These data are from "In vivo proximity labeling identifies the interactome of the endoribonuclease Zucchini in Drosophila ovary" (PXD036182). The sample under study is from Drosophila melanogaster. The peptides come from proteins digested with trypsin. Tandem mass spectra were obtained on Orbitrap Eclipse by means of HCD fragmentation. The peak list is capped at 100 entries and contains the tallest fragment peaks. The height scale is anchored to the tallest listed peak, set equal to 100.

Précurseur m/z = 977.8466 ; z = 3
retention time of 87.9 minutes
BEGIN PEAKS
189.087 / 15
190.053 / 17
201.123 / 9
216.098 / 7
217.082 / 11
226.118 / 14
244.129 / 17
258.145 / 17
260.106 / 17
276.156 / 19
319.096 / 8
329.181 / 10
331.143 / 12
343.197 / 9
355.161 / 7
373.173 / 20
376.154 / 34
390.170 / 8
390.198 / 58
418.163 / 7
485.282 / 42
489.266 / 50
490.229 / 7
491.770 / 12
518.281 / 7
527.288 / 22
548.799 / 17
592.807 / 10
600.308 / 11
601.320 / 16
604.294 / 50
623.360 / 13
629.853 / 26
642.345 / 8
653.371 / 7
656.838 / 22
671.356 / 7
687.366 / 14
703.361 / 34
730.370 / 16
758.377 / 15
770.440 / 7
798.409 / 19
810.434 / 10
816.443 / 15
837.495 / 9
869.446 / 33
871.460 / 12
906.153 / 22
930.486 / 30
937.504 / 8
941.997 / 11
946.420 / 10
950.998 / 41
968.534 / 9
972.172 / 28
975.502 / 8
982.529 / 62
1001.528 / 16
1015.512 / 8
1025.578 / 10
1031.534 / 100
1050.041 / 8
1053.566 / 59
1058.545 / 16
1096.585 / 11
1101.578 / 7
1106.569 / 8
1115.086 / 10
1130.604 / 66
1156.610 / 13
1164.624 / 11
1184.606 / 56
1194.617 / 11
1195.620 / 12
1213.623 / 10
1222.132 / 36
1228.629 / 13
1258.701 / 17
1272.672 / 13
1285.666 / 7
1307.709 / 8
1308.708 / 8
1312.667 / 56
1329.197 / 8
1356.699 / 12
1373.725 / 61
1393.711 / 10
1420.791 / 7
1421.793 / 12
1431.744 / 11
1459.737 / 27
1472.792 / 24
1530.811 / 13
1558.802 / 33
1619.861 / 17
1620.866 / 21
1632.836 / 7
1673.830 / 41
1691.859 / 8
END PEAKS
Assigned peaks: 276.156 is y_2; 390.198 is y_3; 489.266 is y_4; 604.294 is y_5; 703.361 is y_6; 816.443 is y_7; 930.486 is y_8; 1031.534 is y_9; 1130.604 is y_10; 1258.701 is y_11; 629.853 is y_11(2+); 1373.725 is y_12; 687.366 is y_12(2+); 1472.792 is y_13; 1619.861 is y_14; 810.434 is y_14(2+); 975.502 is y_17(2+); 217.082 is b_2; 798.409 is b_7; 869.446 is b_8; 982.529 is b_9; 491.770 is b_9(2+); 1053.566 is b_10; 527.288 is b_10(2+); 1184.606 is b_11; 592.807 is b_11(2+); 1312.667 is b_12; 656.838 is b_12(2+); 1459.737 is b_13; 730.370 is b_13(2+); 1558.802 is b_14; 1673.830 is b_15; 950.998 is b_17(2+); 1001.528 is b_18(2+); 1058.545 is b_19(2+); 1115.086 is b_20(2+); 1164.624 is b_21(2+); 1222.132 is b_22(2+); 258.145 is y_2-H2O; 373.173 is y_3-NH3; 1356.699 is y_12-NH3; 518.281 is b_10-H2O(2+); 941.997 is b_17-H2O(2+); 1050.041 is b_19-NH3(2+); 1106.569 is b_20-NH3(2+); 1213.623 is b_22-NH3(2+); 189.087 is a_2; 1025.578 is a_10; 1156.610 is a_11; 1431.744 is a_13; 1530.811 is a_14; 972.172 is precursor-NH3(3+); 201.123 is VT internal; 216.098 is TN internal; 244.129 is DK internal; 260.106 is MQ internal; 329.181 is TNL internal; 331.143 is AMQ internal; 343.197 is VDK internal; 485.282 is SRLQ internal; 490.229 is QFVD internal; 653.371 is PSRLQA internal; 1620.866 is y_14 iso1
Top hit: SEPSRLQALAMQFVDKVTNLVDVNEK
Posterior probability: 99%
Competing matches: none in contention
Monoisotopic mass: 2930.5172 Da | Error: +0.3 ppm | Explained intensity: 79% | Bond coverage: 19 of 25 | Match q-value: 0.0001 | Order taken from the database: S1-E2, P3-Q7, E25-K26